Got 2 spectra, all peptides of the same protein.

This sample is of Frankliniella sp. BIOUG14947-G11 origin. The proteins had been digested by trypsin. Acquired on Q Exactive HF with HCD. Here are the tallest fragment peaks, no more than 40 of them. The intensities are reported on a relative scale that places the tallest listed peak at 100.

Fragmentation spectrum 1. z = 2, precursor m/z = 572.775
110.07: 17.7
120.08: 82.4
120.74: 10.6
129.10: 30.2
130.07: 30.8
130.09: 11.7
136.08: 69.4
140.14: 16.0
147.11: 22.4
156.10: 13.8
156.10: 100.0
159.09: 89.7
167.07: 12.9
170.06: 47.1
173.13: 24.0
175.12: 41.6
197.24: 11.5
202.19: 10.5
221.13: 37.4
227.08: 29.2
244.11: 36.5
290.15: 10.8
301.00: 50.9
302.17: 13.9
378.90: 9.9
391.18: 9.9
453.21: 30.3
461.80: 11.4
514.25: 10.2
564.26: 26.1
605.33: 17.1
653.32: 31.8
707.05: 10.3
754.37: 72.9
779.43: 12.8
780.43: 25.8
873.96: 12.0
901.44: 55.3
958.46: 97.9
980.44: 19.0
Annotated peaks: 175.12 -> y1; 290.15 -> y2; 453.21 -> y3; 653.32 -> y4; 754.37 -> y5; 901.44 -> y6; 958.46 -> y7; 244.11 -> b2; 391.18 -> b3; 564.26 -> precursor-NH3^2; 302.17 -> TK(lac) internal; 120.08 -> imm(F); 136.08 -> imm(Y); 159.09 -> imm(W)
Best hit: WGFTK(lac)YDR, 0.90

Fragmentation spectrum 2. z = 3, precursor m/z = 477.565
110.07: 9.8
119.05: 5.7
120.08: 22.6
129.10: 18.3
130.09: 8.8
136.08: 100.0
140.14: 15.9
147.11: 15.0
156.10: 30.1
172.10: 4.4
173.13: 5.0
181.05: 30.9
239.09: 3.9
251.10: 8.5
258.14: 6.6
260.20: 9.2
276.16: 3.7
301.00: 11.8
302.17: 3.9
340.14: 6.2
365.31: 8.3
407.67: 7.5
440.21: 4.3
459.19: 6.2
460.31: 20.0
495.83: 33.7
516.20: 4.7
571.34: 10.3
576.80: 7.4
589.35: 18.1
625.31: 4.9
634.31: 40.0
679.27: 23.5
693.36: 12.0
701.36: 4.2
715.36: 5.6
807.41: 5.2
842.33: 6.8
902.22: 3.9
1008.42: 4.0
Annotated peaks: 147.11 -> y1; 260.20 -> y2; 460.31 -> y3; 589.35 -> y4; 576.80 -> y8^2; 634.31 -> y9^2; 679.27 -> b5; 340.14 -> b5^2; 842.33 -> b6; 129.10 -> y1-H2O; 130.09 -> y1-NH3; 571.34 -> y4-H2O; 625.31 -> y9-H2O^2; 251.10 -> a2; 516.20 -> DRED internal; 136.08 -> imm(Y)
Best hit: YDREDYEK(lac)LK, 0.90

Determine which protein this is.
Large ribosomal subunit protein uL16 (LOC113204787, A0A6J1S3U0, Frankliniella occidentalis).

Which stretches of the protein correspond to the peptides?
WGFTKYDR (171-178), YDREDYEKLK (176-185).

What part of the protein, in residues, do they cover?
Residues covered: 15; residues in the protein: 220; coverage: 7%.